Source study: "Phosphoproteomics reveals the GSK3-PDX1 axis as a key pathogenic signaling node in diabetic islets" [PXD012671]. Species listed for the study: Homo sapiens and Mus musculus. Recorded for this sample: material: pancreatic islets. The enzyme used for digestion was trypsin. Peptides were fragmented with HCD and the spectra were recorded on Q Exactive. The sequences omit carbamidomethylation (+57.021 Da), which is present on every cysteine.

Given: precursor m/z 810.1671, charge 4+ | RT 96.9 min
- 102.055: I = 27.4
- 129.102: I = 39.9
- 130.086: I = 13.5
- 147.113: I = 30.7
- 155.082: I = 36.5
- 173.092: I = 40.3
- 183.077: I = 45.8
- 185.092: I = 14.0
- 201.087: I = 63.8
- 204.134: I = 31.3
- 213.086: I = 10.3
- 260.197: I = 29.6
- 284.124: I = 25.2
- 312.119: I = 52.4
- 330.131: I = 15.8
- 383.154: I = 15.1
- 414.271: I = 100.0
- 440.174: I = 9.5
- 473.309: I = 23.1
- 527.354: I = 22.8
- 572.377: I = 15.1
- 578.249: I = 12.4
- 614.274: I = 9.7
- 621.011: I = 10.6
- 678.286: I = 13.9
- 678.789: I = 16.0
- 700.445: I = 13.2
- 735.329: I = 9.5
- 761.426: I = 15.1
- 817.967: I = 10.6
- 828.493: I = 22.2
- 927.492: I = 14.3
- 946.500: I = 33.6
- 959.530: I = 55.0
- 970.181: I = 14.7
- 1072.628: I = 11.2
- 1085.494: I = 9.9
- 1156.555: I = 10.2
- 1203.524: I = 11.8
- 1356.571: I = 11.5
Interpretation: EAEAGPAETHDLVGPELTSGHNTQGLVLPLGK - 0.90
Modified residues: none; Elemental formula: C140H225N39O49; Mass error: +2.5 ppm; Bond coverage: 12 of 31; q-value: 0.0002; Taxon: Homo sapiens; Observed mass: 3236.639 Da; Residues whose order the peaks leave open: E1-A2, P6-V13, P15-E16, T18-V27, P29-L30
What each peak is: a1 = 102.055, y1-H2O = 129.102, y1-NH3 = 130.086, y1 = 147.113, GP internal = 155.082, a2 = 173.092, b2-H2O = 183.077, b2 = 201.087, y2 = 204.134, GPE internal = 284.124, b3-H2O = 312.119, b3 = 330.131, b4-H2O = 383.154, y4 = 414.271, b5-H2O = 440.174, y5 = 527.354, y18 3+ = 621.011, y15 2+ = 761.426, y16 2+ = 817.967, y27 3+ = 927.492, y28 3+ = 946.500, y19 2+ = 959.530, y29 3+ = 970.181, b12-H2O = 1203.524